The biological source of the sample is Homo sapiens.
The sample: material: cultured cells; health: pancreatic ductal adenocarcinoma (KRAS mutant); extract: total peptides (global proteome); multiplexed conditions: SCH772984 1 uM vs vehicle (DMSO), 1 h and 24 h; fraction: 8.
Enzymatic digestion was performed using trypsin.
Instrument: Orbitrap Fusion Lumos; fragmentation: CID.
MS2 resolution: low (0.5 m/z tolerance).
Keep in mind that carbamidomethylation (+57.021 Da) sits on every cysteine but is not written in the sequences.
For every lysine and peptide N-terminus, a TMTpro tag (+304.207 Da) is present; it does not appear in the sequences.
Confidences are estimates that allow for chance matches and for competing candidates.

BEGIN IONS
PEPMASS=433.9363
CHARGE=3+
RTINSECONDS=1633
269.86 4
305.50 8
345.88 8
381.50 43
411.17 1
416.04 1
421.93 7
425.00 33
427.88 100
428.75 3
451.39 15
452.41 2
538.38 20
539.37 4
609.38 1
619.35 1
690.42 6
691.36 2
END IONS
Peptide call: AMLAASK
Conf.: 50%
Not ruled out: VTGGAASK selected as M+1, 45%
The fragments do not clearly separate these candidates.
Precursor neutral mass: 1298.787 Da
Assigned peaks for the leading candidate:
mz,ion
269.86,y2(2+)
305.50,y3(2+)
345.88,b4(2+)
381.50,b5(2+)
425.00,b6(2+)
427.88,p-H2O(3+)
451.39,y1
452.41,y1 M+1
538.38,y2
539.37,y2 M+1
609.38,y3